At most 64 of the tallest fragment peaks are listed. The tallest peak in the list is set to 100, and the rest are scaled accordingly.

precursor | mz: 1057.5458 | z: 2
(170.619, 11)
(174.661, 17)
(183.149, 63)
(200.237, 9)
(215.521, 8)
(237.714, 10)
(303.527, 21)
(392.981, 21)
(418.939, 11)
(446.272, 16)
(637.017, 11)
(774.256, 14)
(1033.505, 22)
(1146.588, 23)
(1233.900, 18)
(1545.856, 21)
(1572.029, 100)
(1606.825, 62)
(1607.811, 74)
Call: (pyro)-QSVPIPSYLIAIAC(cam)GDLASR
Conf.: weak
Close rivals: n/a
Observed mass: 2113.077 Da
Fragment ions: 446.272 = y4+, 1033.505 = y10+, 1146.588 = y11+, 1606.825 = y15+

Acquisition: The biological source of the sample is Schistosoma mansoni. Cleaved with trypsin.